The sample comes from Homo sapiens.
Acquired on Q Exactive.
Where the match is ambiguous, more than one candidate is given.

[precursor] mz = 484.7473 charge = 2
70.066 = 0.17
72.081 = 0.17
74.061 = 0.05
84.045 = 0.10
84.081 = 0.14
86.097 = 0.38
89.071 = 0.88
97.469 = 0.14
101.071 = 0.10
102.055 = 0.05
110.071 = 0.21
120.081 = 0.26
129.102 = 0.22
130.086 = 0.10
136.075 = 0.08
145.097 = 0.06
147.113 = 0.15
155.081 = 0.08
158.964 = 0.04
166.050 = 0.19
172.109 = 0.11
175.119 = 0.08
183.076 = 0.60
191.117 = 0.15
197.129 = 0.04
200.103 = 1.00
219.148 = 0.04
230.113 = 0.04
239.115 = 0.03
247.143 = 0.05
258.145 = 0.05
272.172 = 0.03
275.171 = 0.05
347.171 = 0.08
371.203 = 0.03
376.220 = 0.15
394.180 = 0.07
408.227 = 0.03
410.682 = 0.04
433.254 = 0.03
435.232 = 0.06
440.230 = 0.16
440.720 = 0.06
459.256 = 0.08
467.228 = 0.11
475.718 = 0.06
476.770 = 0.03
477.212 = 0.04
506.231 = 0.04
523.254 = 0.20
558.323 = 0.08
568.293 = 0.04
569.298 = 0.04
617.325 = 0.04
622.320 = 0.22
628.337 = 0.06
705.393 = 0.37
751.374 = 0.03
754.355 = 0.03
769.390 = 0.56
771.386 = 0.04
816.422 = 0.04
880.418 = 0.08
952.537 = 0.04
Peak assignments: 200.10 b2; 183.08 b2-NH3; 769.39 y6; 705.39 y6-CH4SO; 120.08 F immonium; 622.32 y5; 129.10 y1-H2O; 523.25 y4; 72.08 V immonium; 376.22 y3; 147.11 y1; 84.08 K-NH3 immonium; 172.11 a2; 84.05 Q-NH3 immonium; 101.07 Q immonium; 130.09 y1-NH3; 459.26 y4-CH4SO; 880.42 y7-NH3; 347.17 b3; 558.32 y5-CH4SO; 394.18 internal FVM(ox); 74.06 T immonium; 258.15 y2-NH3; 275.17 y2; 247.14 internal FV; 230.11 internal TQ; 506.23 y4-NH3; 219.15 internal FV-CO; 751.37 y6-H2O
Call: AQFVM(ox)TQK (0.99)
Elemental formula: C42H69N11O13S | Calculated monoisotopic mass: 967.4797 Da | Precursor error: +0.4 ppm | Intensity explained: 59% | Cleavages seen: 6 of 7 | Protein: Telomere length regulation protein TEL2 homolog (TELO2, Q9Y4R8) | Organism: Homo sapiens | Observed mass: 967.480 Da | Order not shown by the fragments: A1-Q2